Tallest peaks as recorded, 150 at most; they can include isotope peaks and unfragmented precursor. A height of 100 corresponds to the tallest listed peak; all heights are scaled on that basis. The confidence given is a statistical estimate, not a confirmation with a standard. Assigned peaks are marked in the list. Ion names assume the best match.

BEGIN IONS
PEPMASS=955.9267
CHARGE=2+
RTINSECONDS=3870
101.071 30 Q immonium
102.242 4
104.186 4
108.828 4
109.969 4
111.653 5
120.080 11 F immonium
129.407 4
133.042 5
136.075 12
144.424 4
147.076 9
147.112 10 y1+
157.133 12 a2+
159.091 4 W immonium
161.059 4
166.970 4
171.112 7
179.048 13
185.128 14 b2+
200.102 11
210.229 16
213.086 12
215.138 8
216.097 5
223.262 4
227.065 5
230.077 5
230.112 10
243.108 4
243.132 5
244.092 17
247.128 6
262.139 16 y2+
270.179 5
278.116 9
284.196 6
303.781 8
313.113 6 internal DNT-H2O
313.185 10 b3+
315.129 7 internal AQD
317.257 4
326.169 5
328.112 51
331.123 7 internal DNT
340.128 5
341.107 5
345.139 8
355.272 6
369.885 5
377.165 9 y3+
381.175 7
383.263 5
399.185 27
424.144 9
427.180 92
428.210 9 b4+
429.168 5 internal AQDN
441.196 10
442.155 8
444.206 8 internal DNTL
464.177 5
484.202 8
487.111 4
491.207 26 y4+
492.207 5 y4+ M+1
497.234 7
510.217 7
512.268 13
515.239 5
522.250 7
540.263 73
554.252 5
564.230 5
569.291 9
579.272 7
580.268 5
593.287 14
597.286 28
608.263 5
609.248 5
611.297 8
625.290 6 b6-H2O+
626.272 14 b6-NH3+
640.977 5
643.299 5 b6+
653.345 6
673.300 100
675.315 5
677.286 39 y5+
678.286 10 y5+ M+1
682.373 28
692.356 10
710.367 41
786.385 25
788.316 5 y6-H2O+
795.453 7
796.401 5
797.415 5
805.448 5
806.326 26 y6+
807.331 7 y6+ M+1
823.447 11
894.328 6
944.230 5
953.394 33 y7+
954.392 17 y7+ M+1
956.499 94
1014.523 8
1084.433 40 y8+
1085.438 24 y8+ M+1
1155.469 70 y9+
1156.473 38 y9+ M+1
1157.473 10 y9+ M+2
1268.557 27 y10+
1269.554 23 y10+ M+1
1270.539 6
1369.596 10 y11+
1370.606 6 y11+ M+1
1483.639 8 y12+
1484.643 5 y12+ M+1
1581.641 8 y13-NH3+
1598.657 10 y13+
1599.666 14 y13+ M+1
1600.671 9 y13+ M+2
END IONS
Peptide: IAQDNTLAMFEWNDDK (confidence 0.99)
Modifications: none | Formula: C83H123N21O29S | Error: -6.7 ppm | Explained intensity: 38% | Cleavages seen: 14 of 15 | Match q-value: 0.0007 | Protein match: Acidic mammalian chitinase-like (LOC116307680, A0A6P8J1N3) | Stretches of unproven order: I1-A2

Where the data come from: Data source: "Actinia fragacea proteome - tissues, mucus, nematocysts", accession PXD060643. Material from Actinia fragacea was analysed. Proteome survey of the sea anemone Actinia fragacea, comparing the venomous nematocyst extract with four tissues (acrorhagi, tentacles, mesenteric filaments, column) and mucus secretion. Nematocysts were isolated from pooled tentacles of specimen batches, and tissues and mucus were dissected from three specimens, to catalogue toxins, antimicrobial peptides and other bioactive proteins. The sample: extract: SDT buffer protein extract, trypsin digest. Proteolysis: trypsin. MS2 spectra: HCD, acquired on Q Exactive HF.